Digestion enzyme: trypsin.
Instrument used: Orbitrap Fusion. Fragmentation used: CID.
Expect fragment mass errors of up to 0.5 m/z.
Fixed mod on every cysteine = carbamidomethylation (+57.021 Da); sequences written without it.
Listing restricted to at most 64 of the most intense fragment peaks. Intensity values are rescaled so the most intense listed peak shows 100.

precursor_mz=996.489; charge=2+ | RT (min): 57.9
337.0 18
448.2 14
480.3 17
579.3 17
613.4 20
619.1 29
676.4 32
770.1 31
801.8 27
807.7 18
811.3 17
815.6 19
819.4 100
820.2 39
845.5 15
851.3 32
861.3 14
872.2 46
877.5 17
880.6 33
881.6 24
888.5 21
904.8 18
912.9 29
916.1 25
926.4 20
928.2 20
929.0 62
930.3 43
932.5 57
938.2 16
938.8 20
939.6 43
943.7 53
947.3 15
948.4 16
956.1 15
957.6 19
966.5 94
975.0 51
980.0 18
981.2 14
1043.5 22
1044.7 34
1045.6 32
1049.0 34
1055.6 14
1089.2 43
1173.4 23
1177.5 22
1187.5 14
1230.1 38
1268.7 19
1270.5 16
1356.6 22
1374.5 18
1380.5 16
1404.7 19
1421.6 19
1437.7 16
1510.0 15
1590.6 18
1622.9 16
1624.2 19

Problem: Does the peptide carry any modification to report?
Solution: No, nothing to report.

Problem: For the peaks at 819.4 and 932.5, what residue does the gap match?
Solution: Between the peaks lies a gap of 113.1, matching leucine or isoleucine (L/I), for which the residue mass is 113.1.

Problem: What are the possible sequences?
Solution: TMHNEGNYIISLGNLCR
Match confidence: 0.99

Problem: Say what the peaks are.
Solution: 448.2 -> y3 | 619.1 -> y5 | 819.4 -> y7 | 932.5 -> y8 | 1045.6 -> y9 | 1622.9 -> y14 | 880.6 -> y15++ | 947.3 -> b8 | 1173.4 -> b10 | 930.3 -> b8-NH3 | 1043.5 -> b9-NH3 | 1356.6 -> b12-NH3 | 820.2 -> y7 13C

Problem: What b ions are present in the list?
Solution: b8 and b10.

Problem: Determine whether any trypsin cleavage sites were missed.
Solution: Count: 0.